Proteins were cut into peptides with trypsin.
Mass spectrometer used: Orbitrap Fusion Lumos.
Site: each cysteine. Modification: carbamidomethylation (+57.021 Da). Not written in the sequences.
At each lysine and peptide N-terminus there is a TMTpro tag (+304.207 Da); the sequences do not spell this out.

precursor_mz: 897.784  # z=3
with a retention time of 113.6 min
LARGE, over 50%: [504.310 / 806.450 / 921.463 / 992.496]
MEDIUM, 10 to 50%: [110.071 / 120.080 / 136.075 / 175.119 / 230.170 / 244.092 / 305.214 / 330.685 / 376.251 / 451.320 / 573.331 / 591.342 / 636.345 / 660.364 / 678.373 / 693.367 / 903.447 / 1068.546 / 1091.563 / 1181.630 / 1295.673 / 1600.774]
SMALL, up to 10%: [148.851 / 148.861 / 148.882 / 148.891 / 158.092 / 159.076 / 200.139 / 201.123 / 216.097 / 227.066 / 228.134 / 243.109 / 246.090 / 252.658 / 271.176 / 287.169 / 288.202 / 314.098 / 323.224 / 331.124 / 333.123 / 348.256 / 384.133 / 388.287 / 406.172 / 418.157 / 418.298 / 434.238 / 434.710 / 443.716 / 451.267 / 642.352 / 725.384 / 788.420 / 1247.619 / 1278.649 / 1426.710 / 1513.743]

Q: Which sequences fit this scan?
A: AQSSQDAVSSMNLFDLGGQYLR (99%)

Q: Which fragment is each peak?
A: 175.119 [y1+], 288.202 [y2+], 451.267 [y3+], 636.345 [y5+], 693.367 [y6+], 806.450 [y7+], 1068.546 [y9+], 1181.630 [y10+], 1295.673 [y11+], 1426.710 [y12+], 1513.743 [y13+], 1600.774 [y14+], 376.251 [b1+], 504.310 [b2+], 591.342 [b3+], 678.373 [b4+], 921.463 [b6+], 992.496 [b7+], 1091.563 [b8+], 158.092 [y1-NH3+], 271.176 [y2-NH3+], 434.238 [y3-NH3+], 1278.649 [y11-NH3+], 573.331 [b3-H2O+], 660.364 [b4-H2O+], 788.420 [b5-H2O+], 903.447 [b6-H2O+], 1247.619 [b10-H2O+], 348.256 [a1+], 200.139 [internal NL-CO], 216.097 [internal QS], 228.134 [internal NL], 243.109 [internal GGQ], 244.092 [internal QD], 246.090 [internal MN], 331.124 [internal SQD], 333.123 [internal SMN], 406.172 [internal GGQY], 418.157 [internal SSQD], 120.080 [immonium F], 136.075 [immonium Y], 305.214 [whole tag]

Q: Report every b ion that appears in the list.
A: b1, b2, b3, b4, b6, b7 and b8.

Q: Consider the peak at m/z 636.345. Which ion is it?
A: The m/z 636.345 peak is y5+, meaning the last 5 residues (GQYLR), charge 1+.